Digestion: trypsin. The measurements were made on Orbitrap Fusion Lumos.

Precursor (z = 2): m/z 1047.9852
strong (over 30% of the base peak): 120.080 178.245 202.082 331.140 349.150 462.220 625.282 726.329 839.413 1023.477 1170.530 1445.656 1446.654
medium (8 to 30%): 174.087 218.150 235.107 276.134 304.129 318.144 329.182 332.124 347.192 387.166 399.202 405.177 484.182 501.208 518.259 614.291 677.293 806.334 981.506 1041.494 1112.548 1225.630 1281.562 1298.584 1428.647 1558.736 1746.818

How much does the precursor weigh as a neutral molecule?
2093.956 Da, obtained as 2 × (m/z − 1.00728).

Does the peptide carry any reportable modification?
Yes. Present: oxidation on W10.

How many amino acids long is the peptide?
The peptide is 17 residues long.

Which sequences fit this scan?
{"NSFSTLFQEW[Oxidation]LTYDEAK": "fairly confident"}

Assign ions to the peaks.
- imm(F), 120.080
- a2, 174.087
- b2, 202.082
- y2, 218.150
- internal SF, 235.107
- internal FQ, 276.134
- y3-H2O, 329.182
- b3-H2O, 331.140
- b3-NH3, 332.124
- y3, 347.192
- b3, 349.150
- internal FQE-H2O, 387.166
- internal FQE, 405.177
- y4, 462.220
- internal LFQE, 518.259
- y5, 625.282
- y6, 726.329
- y7, 839.413
- y8-H2O, 1023.477
- y8, 1041.494
- y9, 1170.530
- y10-NH3, 1281.562
- y10, 1298.584
- y11, 1445.656
- y11 13C, 1446.654
- y12, 1558.736
- y14, 1746.818

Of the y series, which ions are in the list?
y2, y3, y4, y5, y6, y7, y8, y9, y10, y11, y12 and y14.

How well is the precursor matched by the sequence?
Since the calculated m/z is 1047.9864, the error works out to -1.1 ppm.